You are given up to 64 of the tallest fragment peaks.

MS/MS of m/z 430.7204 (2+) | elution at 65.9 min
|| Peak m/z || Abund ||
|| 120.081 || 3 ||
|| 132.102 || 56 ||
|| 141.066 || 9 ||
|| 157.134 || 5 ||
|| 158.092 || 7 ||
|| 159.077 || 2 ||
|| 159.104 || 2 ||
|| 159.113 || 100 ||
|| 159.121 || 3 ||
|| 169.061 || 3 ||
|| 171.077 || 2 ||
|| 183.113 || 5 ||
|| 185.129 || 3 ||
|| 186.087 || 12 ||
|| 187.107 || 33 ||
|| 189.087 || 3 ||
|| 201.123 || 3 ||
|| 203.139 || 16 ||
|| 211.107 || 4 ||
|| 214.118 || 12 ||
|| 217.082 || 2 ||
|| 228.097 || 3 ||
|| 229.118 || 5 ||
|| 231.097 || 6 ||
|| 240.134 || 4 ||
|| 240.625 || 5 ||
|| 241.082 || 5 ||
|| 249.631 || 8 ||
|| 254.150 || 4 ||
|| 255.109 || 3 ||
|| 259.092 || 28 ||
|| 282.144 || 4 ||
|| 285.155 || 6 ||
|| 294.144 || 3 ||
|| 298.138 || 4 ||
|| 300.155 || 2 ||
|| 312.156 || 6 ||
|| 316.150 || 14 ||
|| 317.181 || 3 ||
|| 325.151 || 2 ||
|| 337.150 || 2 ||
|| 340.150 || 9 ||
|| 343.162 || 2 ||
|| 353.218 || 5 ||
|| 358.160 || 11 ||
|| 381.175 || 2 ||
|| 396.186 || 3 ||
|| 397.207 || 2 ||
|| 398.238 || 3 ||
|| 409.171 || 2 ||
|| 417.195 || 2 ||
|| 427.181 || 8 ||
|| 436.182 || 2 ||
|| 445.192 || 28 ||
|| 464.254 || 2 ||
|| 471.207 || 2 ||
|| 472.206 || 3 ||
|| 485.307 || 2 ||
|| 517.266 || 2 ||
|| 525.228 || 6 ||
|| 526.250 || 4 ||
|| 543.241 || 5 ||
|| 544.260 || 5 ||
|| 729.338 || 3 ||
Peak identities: y(1) 132.10, internal NA-28 158.09, a(2) 159.11, y(2)-18 185.13, internal NA 186.09, b(2) 187.11, internal VE-28 201.12, y(2) 203.14, internal VE-18 211.11, internal VN 214.12, internal VE 229.12, internal EE-28 231.10, internal EE-18 241.08, internal EE 259.09, internal VNA 285.16, b(3)-18 298.14, y(3)-17 300.16, b(3) 316.15, y(3) 317.18, internal EVN-18 325.15, internal VEE-18 340.15, internal EVN 343.16, internal VEE 358.16, y(4)-18 398.24, a(4) 417.20, b(4)-18 427.18, b(4) 445.19, internal EEVN 472.21, b(5)-18 526.25, b(5) 544.26, b(7) 729.34
Best candidate: SVEEVNAL, 99%
Molecular formula: C36H61N9O15; Precursor error: -2.9 ppm; Intensity explained: 77%

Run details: Biological source: Marchantia polymorpha. The peptides come from proteins digested with trypsin. Instrument: Orbitrap Exploris 480, HCD.